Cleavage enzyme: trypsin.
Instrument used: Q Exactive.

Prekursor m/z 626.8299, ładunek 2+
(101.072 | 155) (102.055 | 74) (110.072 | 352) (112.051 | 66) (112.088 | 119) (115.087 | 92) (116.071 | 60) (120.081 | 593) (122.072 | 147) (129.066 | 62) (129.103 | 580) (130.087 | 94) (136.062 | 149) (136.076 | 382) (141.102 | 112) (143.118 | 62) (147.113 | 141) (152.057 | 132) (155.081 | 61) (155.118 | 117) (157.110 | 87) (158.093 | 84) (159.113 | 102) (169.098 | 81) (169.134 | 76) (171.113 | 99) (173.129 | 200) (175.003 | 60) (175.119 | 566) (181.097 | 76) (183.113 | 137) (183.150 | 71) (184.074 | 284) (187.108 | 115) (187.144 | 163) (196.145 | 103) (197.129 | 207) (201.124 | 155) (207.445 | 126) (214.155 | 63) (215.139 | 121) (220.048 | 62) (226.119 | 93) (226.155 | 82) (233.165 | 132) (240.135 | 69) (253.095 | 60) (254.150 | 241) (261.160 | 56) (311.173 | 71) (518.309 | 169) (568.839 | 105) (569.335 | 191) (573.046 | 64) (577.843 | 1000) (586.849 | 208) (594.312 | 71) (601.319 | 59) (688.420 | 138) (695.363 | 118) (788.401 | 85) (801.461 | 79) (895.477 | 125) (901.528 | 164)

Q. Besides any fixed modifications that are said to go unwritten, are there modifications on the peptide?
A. Reportable modification: yes; phosphorylation on S1.

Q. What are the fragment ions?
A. 112.09 -> R-NH3 immonium | 120.08 -> F immonium | 157.11 -> y1-H2O | 158.09 -> y1-NH3 | 175.12 -> y1 | 183.11 -> b2-H3PO4 | 253.10 -> a2 | 254.15 -> b3-H3PO4 | 311.17 -> b4-H3PO4 | 518.31 -> y4 | 577.84 -> precursor-H3PO4++ | 688.42 -> y6 | 901.53 -> y9

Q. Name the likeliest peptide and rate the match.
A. {"S[+79.9663]LAGGVGIPFVR": "90%"}

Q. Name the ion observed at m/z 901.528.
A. The annotation at m/z 901.528 is y9, which stands for the last 9 residues (GGVGIPFVR), charge 1+.